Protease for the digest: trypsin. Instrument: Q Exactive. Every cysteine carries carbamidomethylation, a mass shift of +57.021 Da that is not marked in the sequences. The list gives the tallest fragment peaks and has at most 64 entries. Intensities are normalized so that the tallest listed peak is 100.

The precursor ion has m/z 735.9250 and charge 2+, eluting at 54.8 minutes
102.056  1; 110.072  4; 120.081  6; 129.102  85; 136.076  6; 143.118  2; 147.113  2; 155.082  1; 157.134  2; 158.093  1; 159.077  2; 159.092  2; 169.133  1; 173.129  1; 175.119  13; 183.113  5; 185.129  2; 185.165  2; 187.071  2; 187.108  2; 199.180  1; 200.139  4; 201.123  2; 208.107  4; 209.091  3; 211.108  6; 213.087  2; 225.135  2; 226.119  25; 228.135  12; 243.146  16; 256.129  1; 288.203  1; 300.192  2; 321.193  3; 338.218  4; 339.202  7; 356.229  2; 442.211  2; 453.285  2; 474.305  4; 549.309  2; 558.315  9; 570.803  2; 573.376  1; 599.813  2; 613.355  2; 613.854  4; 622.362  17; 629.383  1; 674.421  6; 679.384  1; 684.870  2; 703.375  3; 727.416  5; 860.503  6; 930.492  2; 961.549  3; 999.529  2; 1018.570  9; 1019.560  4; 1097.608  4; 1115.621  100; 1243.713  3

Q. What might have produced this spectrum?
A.
  LNKPGTWTVSVLR | confident, 99%

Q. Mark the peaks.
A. 175.12 y1; 288.20 y2; 474.31 y4; 573.38 y5; 674.42 y6; 860.50 y7; 961.55 y8; 1018.57 y9; 1115.62 y10; 558.32 y10++; 1243.71 y11; 622.36 y11++; 679.38 y12++; 228.14 b2; 356.23 b3; 453.29 b4; 158.09 y1-NH3; 1097.61 y10-H2O; 549.31 y10-H2O++; 613.36 y11-H2O++; 613.85 y11-NH3++; 211.11 b2-NH3; 338.22 b3-H2O; 339.20 b3-NH3; 200.14 a2; 727.42 p-NH3++; 155.08 int PG; 159.08 int GT; 173.13 int TV-CO; 183.11 int TV-H2O; 187.11 int VS; 201.12 int TV; 243.15 int NK; 256.13 int PGT; 300.19 int SVL; 442.21 int PGTW; 159.09 imm(W)

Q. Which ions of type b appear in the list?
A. b2, b3 and b4.

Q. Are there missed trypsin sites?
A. Zero.